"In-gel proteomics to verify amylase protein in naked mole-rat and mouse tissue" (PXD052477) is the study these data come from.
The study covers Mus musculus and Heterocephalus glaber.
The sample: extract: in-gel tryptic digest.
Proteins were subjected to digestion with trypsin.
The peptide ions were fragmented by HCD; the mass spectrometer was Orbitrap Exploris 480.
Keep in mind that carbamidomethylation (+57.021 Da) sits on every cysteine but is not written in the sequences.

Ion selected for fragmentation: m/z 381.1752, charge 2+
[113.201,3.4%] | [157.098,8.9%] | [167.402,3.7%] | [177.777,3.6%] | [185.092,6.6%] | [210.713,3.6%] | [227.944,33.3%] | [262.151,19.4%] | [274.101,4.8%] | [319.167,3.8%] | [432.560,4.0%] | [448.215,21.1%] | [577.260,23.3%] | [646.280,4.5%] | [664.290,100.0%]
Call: PSEGESR - very strong
Modifications: none | Calculated mass: 760.3351 Da | Share of listed intensity explained: 77% | Backbone bonds with an ion: 4 of 6 | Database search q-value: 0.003 | Neutral mass: 760.336 Da | Termini: one end was not made by the enzyme
Interpreted peaks: 262.151 (y2); 448.215 (y4); 577.260 (y5); 664.290 (y6); 185.092 (b2); 646.280 (y6-H2O); 157.098 (a2); 274.101 (int. SEG)